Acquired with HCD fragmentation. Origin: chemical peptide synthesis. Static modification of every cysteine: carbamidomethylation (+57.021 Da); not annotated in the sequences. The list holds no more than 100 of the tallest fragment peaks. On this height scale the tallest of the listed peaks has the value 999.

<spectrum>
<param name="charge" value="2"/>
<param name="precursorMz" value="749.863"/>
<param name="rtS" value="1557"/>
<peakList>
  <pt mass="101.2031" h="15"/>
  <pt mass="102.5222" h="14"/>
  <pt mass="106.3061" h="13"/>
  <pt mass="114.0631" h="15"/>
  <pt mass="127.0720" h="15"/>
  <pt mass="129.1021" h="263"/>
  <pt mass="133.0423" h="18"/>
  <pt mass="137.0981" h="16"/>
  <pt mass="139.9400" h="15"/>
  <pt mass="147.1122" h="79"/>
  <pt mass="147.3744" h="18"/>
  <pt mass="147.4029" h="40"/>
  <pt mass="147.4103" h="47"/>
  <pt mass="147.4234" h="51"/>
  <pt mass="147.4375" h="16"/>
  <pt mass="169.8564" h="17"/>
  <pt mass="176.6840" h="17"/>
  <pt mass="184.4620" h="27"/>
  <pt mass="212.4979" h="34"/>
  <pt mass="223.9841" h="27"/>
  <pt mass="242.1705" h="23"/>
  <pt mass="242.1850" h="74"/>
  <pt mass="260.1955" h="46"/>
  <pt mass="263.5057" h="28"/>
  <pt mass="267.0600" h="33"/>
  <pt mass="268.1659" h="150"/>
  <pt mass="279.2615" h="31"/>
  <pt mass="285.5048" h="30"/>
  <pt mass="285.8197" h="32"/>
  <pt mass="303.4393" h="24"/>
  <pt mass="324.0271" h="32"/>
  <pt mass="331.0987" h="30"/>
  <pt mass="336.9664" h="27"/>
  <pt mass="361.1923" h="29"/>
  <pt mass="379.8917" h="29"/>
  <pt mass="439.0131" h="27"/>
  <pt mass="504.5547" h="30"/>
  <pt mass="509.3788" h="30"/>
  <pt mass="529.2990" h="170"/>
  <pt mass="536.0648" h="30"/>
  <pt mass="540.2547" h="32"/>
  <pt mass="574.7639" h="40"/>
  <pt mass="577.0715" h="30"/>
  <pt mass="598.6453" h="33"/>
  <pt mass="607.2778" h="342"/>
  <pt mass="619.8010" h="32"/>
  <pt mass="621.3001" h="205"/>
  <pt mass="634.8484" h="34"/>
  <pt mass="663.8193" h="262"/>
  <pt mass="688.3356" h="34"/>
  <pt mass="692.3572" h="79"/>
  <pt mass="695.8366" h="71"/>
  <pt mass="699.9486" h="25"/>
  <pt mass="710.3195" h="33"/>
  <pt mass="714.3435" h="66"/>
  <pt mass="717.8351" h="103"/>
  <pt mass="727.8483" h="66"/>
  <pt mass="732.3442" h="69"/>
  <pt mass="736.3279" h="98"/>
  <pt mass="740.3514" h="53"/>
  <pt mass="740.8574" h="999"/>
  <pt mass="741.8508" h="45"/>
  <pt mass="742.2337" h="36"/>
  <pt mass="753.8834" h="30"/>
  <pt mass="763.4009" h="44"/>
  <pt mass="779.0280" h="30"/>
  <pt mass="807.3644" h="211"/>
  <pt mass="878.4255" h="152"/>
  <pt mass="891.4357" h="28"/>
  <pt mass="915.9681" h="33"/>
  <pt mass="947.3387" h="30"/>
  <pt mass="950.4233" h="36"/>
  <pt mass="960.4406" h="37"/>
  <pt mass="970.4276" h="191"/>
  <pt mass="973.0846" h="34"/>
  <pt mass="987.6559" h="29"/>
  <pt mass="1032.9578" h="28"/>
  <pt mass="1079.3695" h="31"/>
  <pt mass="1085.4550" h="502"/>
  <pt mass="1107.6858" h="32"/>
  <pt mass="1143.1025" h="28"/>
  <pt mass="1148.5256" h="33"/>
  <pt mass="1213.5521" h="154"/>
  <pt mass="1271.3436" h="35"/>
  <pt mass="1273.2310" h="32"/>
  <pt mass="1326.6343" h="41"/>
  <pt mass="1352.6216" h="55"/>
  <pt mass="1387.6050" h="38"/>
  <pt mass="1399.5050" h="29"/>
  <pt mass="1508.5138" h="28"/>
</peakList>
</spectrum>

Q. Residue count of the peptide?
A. 13 amino acid residues.

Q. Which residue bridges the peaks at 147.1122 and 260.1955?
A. Delta = 113.0833; match: leucine or isoleucine (L/I) (residue mass 113.0841).

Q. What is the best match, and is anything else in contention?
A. ATIKDYADSNCLK (prob. 0.99)

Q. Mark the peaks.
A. 740.8574 is parent-H2O++; 1085.4550 is y_9; 607.2778 is y_10++; 129.1021 is y_1-H2O; 663.8193 is y_11++; 807.3644 is y_7; 621.3001 is y_5; 970.4276 is y_8; 529.2990 is b_5; 1213.5521 is y_10; 878.4255 is b_8; 268.1659 is b_3-H2O; 736.3279 is y_6; 692.3572 is b_6; 147.1122 is y_1; 242.1850 is y_2-H2O; 714.3435 is y_12++; 1352.6216 is b_12; 260.1955 is y_2; 763.4009 is b_7; 1326.6343 is y_11; 540.2547 is b_10++; 133.0423 is immonium C(cam)

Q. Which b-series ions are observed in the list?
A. b5, b6, b7, b8, b10 and b12.

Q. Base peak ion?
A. What appears at m/z 740.8574 is parent-H2O++, namely the whole peptide after loss of water.

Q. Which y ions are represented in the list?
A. y1, y2, y5, y6, y7, y8, y9, y10, y11 and y12.

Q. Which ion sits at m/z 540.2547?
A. The identity of the m/z 540.2547 peak is b_10++: the first 10 residues (ATIKDYADSN), charge 2+.